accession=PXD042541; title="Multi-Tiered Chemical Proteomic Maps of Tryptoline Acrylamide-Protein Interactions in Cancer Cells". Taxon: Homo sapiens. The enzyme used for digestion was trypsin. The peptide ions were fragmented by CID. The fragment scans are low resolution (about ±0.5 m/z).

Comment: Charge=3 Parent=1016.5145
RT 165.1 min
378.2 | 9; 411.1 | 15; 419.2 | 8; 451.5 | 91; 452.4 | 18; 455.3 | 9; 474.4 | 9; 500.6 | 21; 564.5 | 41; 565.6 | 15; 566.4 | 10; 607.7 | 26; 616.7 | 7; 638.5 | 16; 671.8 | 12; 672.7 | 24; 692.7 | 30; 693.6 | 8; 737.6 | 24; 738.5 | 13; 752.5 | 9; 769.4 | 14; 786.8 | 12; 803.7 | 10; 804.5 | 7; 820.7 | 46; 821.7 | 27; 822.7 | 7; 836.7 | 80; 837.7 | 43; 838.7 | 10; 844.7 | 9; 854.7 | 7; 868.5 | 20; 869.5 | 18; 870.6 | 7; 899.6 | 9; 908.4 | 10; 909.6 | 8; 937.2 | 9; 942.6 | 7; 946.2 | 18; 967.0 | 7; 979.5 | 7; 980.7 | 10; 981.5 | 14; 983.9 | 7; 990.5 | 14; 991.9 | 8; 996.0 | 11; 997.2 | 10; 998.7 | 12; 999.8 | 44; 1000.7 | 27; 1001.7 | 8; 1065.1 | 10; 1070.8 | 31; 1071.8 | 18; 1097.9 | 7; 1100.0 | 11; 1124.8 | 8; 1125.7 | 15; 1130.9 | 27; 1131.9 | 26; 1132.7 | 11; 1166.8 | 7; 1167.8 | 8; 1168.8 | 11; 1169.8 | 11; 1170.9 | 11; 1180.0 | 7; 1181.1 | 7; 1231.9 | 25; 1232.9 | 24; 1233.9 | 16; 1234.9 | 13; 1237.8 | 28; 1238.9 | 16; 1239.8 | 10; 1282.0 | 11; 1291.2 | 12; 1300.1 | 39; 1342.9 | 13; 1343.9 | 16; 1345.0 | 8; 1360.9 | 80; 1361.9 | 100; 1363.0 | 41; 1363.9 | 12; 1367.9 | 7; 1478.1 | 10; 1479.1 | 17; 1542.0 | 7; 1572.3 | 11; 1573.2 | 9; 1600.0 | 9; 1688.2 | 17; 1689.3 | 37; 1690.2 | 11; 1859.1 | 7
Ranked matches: {"[TMTpro]-GFEVVYMTEPIDEYC[Trioxidation]VQQLK[TMTpro]": "fairly confident, 90%"}
Formula: C124[13C]14H213N25[15N]4O43S2
Mass error: +1.7 ppm
Intensity explained: 45%
Stretches of unproven order: F2-E3, P10-E13
Ions assigned: 411.1 [y4^2+], 451.5 [y1], 452.4 [y1 isotope], 564.5 [y2], 565.6 [y2 isotope], 616.7 [b8^2+], 638.5 [b3], 692.7 [y3], 693.6 [y3 isotope], 737.6 [b4], 738.5 [b4 isotope], 803.7 [y4-NH3], 820.7 [y4], 821.7 [y4 isotope], 836.7 [b5], 837.7 [b5 isotope], 844.7 [y11^2+], 908.4 [b13^2+], 980.7 [b14-H2O^2+], 999.8 [b6], 1000.7 [b6 isotope], 1065.1 [b15^2+], 1070.8 [y6], 1071.8 [y6 isotope], 1097.9 [y15-H2O^2+], 1130.9 [b7], 1169.8 [b17-H2O^2+], 1231.9 [b8], 1342.9 [b9-H2O], 1343.9 [y19^2+], 1360.9 [b9]